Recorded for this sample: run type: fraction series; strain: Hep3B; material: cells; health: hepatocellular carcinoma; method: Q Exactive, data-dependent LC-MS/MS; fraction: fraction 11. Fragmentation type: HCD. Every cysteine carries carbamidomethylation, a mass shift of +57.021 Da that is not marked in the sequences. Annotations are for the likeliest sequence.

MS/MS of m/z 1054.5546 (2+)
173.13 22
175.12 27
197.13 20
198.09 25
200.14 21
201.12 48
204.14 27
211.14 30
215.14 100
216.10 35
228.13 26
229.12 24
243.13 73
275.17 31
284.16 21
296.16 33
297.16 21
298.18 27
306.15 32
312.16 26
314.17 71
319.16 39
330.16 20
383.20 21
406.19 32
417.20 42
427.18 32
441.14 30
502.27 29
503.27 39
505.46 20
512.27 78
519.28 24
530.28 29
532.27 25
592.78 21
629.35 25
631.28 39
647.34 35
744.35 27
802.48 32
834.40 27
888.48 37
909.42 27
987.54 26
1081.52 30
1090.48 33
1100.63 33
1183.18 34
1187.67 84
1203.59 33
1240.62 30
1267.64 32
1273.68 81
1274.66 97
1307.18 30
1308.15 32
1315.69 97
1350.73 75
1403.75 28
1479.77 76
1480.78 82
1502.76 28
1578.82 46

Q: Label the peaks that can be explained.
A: 204.14: y2, 319.16: y3, 406.19: y4, 519.28: y5, 647.34: y6, 888.48: y8, 987.54: y9, 1100.63: y10, 1187.67: y11, 1350.73: y12, 1479.77: y13, 1578.82: y14, 201.12: b2, 417.20: b4, 530.28: b5, 629.35: b6, 284.16: b3-H2O, 512.27: b5-H2O, 1315.69: b12-H2O, 173.13: a2, 312.16: internal TDL-H2O, 330.16: internal TDL, 1480.78: y13+i

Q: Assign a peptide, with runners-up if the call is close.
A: {"TVTDLVEYSIVIQQLSN[+0.9840]GK": "very high"}

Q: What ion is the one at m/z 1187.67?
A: m/z 1187.67 represents y11, namely the last 11 residues (SIVIQQLSNGK), charge 1+.

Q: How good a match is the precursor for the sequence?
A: Theoretical m/z = 1054.5597, thus error = -4.8 ppm.